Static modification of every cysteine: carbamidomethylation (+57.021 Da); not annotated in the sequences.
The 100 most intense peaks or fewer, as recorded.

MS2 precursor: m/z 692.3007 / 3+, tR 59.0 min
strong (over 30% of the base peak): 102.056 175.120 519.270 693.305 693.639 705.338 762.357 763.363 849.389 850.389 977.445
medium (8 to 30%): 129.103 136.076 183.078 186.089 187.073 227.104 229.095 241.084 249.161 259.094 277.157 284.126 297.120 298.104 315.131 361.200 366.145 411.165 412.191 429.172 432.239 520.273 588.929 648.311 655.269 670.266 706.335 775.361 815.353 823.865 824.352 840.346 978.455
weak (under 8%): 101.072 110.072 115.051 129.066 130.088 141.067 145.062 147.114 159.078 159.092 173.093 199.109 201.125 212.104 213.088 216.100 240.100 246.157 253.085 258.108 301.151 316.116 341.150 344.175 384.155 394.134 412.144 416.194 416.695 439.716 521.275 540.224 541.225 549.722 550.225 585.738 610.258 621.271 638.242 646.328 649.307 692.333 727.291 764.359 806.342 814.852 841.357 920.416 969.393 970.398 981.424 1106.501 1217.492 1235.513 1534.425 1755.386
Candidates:
1) EAGGNPEGQEEGASGGESAWR | 0.99
Modified residues: none
Molecular formula: C83H123N27O36
Calculated monoisotopic mass: 2073.8624 Da
Explained intensity: 73%
Source protein: Protein FAM83F (FAM83F, Q8NEG4)
Position in protein: 350-370
Protein's organism: Homo sapiens
Neutral mass: 2073.880 Da
Order not shown by the fragments: E1-G3, P6-E7, G8-Q9
Fragment annotation: {"101.072": "immonium Q", "102.056": "a1", "115.051": "internal GG", "129.066": "internal AG", "141.067": "internal AS-H2O", "145.062": "internal SG", "159.078": "internal AS", "159.092": "immonium W", "173.093": "a2", "175.120": "y1", "183.078": "b2-H2O", "186.089": "internal GQ", "187.073": "internal EG", "199.109": "internal PE-CO", "212.104": "internal NP", "216.100": "internal GAS", "227.104": "internal PE", "229.095": "internal GGN", "240.100": "b3-H2O", "241.084": "internal EE-H2O", "258.108": "b3", "259.094": "internal EE", "284.126": "internal PEG", "297.120": "b4-H2O", "298.104": "internal EEG-H2O", "315.131": "b4", "316.116": "internal EEG", "344.175": "y2-NH3", "361.200": "y2", "411.165": "b5-H2O", "412.144": "b5-NH3", "416.194": "y8-H2O++", "416.695": "y8-H2O++ isotope", "429.172": "b5", "432.239": "y3", "519.270": "y4", "520.273": "y4 isotope", "521.275": "y4 2nd isotope", "541.225": "internal PEGQE", "638.242": "b7-NH3", "648.311": "y5", "655.269": "b7", "670.266": "internal PEGQEE", "705.338": "y6", "706.335": "y6 isotope", "762.357": "y7", "763.363": "y7 isotope", "814.852": "y16-H2O++", "815.353": "y16-NH3++", "823.865": "y16++", "840.346": "b9", "841.357": "b9 isotope", "849.389": "y8", "850.389": "y8 isotope", "920.416": "y9", "969.393": "b10", "970.398": "b10 isotope", "977.445": "y10", "978.455": "y10 isotope", "1106.501": "y11", "1235.513": "y12"}

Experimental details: The sample was prepared from Homo sapiens. Experimental condition: method: Q Exactive, LC-MS/MS. The protein sample was treated with trypsin for digestion. Precursor fragmentation: HCD.